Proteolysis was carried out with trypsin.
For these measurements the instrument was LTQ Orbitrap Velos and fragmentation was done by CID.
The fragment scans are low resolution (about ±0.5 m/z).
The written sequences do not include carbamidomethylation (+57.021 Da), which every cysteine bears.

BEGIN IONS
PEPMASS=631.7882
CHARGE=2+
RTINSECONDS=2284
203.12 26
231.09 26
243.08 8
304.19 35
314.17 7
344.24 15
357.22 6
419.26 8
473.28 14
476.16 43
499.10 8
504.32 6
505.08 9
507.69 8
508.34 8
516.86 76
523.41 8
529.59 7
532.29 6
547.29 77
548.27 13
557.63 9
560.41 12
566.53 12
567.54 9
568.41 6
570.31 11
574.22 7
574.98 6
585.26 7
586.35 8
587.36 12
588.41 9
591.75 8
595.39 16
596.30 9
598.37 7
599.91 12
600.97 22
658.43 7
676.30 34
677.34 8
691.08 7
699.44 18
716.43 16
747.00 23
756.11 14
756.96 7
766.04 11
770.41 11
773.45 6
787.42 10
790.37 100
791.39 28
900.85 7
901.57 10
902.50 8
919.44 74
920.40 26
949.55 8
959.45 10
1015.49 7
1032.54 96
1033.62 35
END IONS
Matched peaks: 304.19 y2 | 419.26 y3 | 476.16 y4 | 547.29 y5 | 676.30 y6 | 790.37 y7 | 919.44 y8 | 1032.54 y9 | 516.86 y9²⁺ | 566.53 y10²⁺ | 231.09 b2 | 344.24 b3 | 473.28 b4 | 587.36 b5 | 716.43 b6 | 787.42 b7 | 959.45 b9 | 658.43 y6-H2O | 773.45 y7-NH3 | 1015.49 y9-NH3 | 570.31 b5-NH3 | 770.41 b7-NH3 | 203.12 a2 | 548.27 y5 iso1 | 677.34 y6 iso1 | 791.39 y7 iso1 | 920.40 y8 iso1 | 1033.62 y9 iso1
Hits:
- MVIENEAGDER, probability 99%
Mods: none; Chemical formula: C50H83N15O21S; Calculated mass: 1261.5609 Da; Explained intensity: 71%; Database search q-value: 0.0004; Measured neutral mass: 1261.562 Da; Cleavage: one end was not made by the enzyme; Residues the ladder does not order: E10-R11